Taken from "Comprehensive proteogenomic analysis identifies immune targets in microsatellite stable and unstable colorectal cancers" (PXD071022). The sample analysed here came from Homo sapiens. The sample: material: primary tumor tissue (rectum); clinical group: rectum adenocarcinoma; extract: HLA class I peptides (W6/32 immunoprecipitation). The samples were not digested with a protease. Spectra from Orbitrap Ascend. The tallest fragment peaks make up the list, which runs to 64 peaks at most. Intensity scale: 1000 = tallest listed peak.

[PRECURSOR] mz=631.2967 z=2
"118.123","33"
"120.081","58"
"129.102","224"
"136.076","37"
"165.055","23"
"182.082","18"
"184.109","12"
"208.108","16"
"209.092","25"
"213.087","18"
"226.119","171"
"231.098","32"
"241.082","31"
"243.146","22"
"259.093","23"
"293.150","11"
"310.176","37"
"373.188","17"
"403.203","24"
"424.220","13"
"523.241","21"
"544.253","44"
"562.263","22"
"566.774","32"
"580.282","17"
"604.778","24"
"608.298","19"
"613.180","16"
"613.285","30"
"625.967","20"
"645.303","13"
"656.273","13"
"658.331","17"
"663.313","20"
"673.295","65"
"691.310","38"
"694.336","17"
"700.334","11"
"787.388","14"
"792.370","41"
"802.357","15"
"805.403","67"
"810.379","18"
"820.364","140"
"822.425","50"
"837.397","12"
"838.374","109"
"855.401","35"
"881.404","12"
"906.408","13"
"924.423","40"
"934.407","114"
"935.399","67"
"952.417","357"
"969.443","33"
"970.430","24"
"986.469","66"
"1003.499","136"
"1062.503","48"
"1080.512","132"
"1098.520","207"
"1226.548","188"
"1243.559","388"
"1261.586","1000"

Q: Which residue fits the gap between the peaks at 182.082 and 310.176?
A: The step is 128.094; lysine (K) has residue mass 128.095 and matches it.

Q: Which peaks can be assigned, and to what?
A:
y1 +Y 182.082
y2 +K 310.176
y3 +N 424.220
y5 +EF 700.334
y7 +FR 1003.499
y8^2+ +E 566.774
b2 +EE 259.093
b4 +FR 562.263
b5 +E 691.310
b6 +F 838.374
b7 +N 952.417
b8 +K 1080.512
y2-NH3 293.150
y7-NH3 986.469
b2-H2O 241.082
b4-H2O 544.253
b5-H2O 673.295
b6-H2O 820.364
b7-H2O 934.407
b7-NH3 935.399
b8-H2O 1062.503
a2 231.098
a5 663.313
a6 810.379
a7 924.423
precursor 1261.586
Imm-F 120.081
Imm-Y 136.076

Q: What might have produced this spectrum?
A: EEFREFNKY
Conf.: 99%

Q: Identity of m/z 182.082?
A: m/z 182.082 is due to y1, that is, the last residue (Y), charge 1+.